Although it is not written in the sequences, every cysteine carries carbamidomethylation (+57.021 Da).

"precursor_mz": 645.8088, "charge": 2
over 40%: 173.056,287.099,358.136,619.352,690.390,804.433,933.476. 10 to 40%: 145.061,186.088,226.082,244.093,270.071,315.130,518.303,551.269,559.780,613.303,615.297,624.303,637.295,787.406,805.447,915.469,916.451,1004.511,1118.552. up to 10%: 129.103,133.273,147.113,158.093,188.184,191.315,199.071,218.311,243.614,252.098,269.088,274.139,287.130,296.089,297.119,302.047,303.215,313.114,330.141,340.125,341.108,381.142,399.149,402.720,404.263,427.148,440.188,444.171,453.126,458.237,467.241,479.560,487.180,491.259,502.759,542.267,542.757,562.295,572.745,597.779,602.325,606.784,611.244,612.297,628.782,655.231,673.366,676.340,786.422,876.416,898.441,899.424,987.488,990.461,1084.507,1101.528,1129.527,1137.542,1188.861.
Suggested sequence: [+43.0058]-ENAENATNTRK (probable)
Mods: carbamylation on the N-terminus
Calculated monoisotopic mass: 1289.5960 Da
Error: +5.5 ppm
Backbone bonds with an ion: 10 of 10
Organism: Trichoplusia ni
Fragment matches: {"147.113": "y(1)", "303.215": "y(2)", "404.263": "y(3)", "518.303": "y(4)", "619.352": "y(5)", "690.390": "y(6)", "804.433": "y(7)", "402.720": "y(7)²⁺", "933.476": "y(8)", "467.241": "y(8)²⁺", "1004.511": "y(9)", "502.759": "y(9)²⁺", "1118.552": "y(10)", "559.780": "y(10)²⁺", "173.056": "b(1)", "287.099": "b(2)", "358.136": "b(3)", "487.180": "b(4)", "129.103": "y(1)-H2O", "602.325": "y(5)-NH3", "673.366": "y(6)-NH3", "786.422": "y(7)-H2O", "787.406": "y(7)-NH3", "915.469": "y(8)-H2O", "916.451": "y(8)-NH3", "458.237": "y(8)-H2O²⁺", "987.488": "y(9)-NH3", "1101.528": "y(10)-NH3", "551.269": "y(10)-NH3²⁺", "269.088": "b(2)-H2O", "270.071": "b(2)-NH3", "340.125": "b(3)-H2O", "341.108": "b(3)-NH3", "655.231": "b(6)-NH3", "145.061": "a(1)", "330.141": "a(3)", "637.295": "prec-NH3²⁺", "158.093": "internal NA-CO", "186.088": "internal NA", "226.082": "internal EN-H2O", "244.093": "internal EN", "297.119": "internal NAE-H2O", "315.130": "internal NAE"}

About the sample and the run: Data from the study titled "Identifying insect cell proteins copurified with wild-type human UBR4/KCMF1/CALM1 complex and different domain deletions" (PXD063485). Sample organism: Trichoplusia ni. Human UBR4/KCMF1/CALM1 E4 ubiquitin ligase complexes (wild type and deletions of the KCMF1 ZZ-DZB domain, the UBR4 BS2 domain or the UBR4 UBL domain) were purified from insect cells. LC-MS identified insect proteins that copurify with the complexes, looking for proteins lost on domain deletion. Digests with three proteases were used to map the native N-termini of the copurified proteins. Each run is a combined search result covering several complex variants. Conditions of this sample: strain: High Five cells; material: purified recombinant human UBR4/KCMF1/CALM1 complex with copurified insect proteins; extract: HisTrap affinity and size-exclusion purification. Digestion: trypsin. Setup: Orbitrap Exploris 480, HCD.